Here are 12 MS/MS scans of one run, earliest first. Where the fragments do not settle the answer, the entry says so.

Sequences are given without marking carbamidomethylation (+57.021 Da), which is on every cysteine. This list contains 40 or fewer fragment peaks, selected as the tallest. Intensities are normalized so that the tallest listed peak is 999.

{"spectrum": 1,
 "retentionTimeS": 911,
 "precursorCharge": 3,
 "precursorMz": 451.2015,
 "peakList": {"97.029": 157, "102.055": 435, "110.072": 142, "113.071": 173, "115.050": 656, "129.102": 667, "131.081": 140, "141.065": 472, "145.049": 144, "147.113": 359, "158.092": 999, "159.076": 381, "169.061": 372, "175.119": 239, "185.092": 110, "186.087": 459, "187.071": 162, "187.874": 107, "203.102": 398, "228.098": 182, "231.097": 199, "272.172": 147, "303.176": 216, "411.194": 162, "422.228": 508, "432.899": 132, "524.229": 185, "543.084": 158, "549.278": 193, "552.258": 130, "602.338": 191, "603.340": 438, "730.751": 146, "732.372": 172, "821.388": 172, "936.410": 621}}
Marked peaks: 147.113 y1 +K, 549.278 y3 +CK[GG], 821.388 y6 +GTN, 411.194 y6(2+), 936.410 y7 +D, 186.087 b2 +NA, 129.102 y1-H2O, 524.229 y8-H2O(2+), 169.061 b2-NH3, 158.092 a2, 102.055 imm E
Match: NATEDGTNCK[GG]K - 0.85
PTMs: a diglycine remnant of ubiquitin on K10
Monoisotopic mass: 1350.5834 Da
Matched intensity: 44%
Protein's organism: Mus musculus
Stretches of unproven order: N1-A2, T3-E4, G6-N8, C9-K10

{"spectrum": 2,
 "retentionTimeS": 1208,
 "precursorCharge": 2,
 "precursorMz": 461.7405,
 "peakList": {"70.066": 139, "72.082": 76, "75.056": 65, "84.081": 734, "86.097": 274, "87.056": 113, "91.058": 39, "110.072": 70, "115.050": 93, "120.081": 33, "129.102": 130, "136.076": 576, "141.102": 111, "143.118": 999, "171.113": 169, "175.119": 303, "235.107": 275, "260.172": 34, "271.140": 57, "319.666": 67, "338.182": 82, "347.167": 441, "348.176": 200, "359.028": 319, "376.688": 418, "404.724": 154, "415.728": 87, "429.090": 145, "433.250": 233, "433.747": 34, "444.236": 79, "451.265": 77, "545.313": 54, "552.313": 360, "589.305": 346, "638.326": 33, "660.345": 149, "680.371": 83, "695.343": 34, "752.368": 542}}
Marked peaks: 175.119 y1 +R, 347.167 y3 +GD, 589.305 y4 +K[GG], 752.368 y5 +Y, 376.688 y5(2+), 171.113 b2 +GI, 143.118 a2, 86.097 imm L/I, 136.076 imm Y
Match: GIYK[GG]GDR - 0.65

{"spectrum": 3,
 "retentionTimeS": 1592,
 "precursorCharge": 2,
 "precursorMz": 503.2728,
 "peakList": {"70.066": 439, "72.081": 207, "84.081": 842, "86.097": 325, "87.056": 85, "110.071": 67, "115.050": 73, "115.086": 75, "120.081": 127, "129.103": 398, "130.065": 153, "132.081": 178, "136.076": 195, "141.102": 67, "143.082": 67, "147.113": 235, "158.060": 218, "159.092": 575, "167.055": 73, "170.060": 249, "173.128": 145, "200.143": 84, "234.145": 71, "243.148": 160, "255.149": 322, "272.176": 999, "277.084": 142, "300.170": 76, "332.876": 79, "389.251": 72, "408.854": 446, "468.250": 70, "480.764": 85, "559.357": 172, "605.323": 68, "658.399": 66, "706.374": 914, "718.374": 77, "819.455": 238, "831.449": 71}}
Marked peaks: 147.113 y1 +K, 234.145 y2 +S, 605.323 y4 +K[GG]E, 706.374 y5 +T, 819.455 y6 +I, 300.170 b2 +WI, 129.103 y1-H2O, 272.176 a2, 84.081 imm K-NH3, 86.097 imm L/I, 159.092 imm W
Match: WITK[GG]ESK - 0.85
PTMs: a diglycine remnant of ubiquitin on K4
Monoisotopic mass: 1004.5291 Da
Matched intensity: 53%
Protein's organism: Mus musculus
Stretches of unproven order: K4-E5

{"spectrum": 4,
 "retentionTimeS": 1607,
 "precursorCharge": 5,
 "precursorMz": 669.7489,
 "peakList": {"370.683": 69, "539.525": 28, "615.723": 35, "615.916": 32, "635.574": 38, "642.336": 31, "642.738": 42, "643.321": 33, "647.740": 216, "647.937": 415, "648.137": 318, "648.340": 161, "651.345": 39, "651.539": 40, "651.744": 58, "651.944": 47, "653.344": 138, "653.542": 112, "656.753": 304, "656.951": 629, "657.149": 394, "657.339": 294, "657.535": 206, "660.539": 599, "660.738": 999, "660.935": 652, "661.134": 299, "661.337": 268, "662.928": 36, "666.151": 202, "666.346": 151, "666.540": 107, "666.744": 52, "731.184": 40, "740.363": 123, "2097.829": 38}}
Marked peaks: none
Match: no confident match

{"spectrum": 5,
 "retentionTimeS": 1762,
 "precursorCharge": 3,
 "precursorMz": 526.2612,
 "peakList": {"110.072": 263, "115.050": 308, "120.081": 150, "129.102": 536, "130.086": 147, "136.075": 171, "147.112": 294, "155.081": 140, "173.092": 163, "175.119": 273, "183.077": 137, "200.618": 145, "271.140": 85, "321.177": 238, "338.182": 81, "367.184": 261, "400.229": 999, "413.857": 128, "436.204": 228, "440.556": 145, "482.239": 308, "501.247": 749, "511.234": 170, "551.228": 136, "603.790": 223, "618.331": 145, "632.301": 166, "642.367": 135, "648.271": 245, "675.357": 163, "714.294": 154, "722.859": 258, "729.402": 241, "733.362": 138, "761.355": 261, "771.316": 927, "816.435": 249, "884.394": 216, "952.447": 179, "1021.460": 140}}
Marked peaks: 147.112 y1 +K, 321.177 y3 +SS, 436.204 y4 +D, 551.228 y5 +D, 714.294 y6 +Y, 771.316 y7 +G, 884.394 y8 +I, 1021.460 y9 +H, 511.234 y9(2+), 632.301 y10(2+) +K[GG], 129.102 y1-H2O, 130.086 y1-NH3, 183.077 b2-H2O, 675.357 b5-H2O, 338.182 b5-H2O(2+), 173.092 a2, 110.072 imm H, 136.075 imm Y
Match: EAIK[GG]HIGYDDSSK - 0.90
PTMs: a diglycine remnant of ubiquitin on K4
Monoisotopic mass: 1575.7529 Da
Matched intensity: 43%
Protein's organism: Mus musculus
Stretches of unproven order: E1-I3

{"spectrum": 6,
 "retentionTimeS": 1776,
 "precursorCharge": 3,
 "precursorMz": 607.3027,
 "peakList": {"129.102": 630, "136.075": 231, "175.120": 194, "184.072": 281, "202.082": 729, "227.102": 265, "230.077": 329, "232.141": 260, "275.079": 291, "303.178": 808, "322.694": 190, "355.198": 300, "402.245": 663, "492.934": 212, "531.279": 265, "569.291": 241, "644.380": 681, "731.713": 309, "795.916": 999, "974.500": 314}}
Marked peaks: none
Match: none found

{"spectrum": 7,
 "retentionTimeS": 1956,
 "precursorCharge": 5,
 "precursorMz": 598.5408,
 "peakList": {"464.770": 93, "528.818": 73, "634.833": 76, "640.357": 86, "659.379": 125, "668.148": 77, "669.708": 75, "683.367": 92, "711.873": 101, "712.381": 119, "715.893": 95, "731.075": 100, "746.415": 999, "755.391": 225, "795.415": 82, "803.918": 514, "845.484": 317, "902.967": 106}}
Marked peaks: none
Match: unknown

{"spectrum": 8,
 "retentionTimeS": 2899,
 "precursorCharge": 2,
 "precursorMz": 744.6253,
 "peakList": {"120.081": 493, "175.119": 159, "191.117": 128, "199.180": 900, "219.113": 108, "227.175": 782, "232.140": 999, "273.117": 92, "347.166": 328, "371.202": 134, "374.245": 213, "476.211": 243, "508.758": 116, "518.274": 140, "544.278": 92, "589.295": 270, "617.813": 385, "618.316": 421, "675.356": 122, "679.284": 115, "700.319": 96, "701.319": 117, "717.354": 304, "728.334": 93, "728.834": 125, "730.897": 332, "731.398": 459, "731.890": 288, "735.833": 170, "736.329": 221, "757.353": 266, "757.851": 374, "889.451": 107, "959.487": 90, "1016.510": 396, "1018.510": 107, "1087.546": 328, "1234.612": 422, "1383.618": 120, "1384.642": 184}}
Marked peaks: none
Match: unidentified

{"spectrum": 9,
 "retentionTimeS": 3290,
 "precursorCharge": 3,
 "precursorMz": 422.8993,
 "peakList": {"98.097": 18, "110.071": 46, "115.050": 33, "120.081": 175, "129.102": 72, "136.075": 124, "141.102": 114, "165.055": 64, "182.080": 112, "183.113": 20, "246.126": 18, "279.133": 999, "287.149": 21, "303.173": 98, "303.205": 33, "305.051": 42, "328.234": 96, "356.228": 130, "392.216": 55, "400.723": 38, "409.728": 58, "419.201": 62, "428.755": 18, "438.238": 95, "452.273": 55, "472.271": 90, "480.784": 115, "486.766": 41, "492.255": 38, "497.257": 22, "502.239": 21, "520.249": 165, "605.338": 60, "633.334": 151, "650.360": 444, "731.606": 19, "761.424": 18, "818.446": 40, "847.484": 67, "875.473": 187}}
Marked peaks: none
Match: unassigned

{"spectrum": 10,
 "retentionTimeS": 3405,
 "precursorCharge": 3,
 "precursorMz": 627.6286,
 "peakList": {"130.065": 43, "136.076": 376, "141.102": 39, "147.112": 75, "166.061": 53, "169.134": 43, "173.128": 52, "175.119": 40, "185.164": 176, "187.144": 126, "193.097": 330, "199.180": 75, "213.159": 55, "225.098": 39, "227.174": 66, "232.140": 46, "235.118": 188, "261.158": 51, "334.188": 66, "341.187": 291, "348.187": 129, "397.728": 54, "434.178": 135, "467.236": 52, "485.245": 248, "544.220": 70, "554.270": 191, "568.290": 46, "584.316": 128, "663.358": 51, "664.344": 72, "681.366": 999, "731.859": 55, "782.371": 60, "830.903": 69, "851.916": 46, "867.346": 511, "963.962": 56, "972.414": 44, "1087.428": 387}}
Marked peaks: none
Match: no peptide assigned

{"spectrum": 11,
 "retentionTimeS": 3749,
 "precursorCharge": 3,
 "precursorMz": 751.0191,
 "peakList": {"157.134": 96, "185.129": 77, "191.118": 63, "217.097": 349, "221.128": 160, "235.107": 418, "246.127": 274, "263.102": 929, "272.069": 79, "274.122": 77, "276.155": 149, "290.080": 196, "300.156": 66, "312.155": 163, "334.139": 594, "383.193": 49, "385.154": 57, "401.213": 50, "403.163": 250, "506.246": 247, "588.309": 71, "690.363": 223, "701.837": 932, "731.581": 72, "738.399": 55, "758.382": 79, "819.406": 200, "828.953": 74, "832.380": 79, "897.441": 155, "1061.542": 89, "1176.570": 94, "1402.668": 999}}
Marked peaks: none
Match: not identified

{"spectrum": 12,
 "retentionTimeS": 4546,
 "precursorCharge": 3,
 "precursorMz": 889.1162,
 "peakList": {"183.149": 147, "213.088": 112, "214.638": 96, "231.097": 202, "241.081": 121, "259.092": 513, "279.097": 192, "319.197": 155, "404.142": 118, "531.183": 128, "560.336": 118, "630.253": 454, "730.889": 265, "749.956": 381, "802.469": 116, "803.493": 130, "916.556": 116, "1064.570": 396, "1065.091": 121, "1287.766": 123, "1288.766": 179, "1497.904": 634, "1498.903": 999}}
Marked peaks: none
Match: no reliable match

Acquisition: Sample: Mus musculus. The study profiles protein ubiquitination in mouse macrophages polarized by different stimuli. Macrophages treated with PBS (control), LPS (pro-inflammatory) or IL-4 (alternative stimulation) were subjected to ubiquitin-remnant (K-ε-GG) peptide enrichment and label-free LC-MS/MS, one run per condition. Recorded for this sample: material: macrophages; treatment: interleukin-4; extract: K-ε-GG ubiquitin remnant peptide enrichment. The digest was prepared with trypsin. Note that the data were acquired on Q Exactive with HCD fragmentation.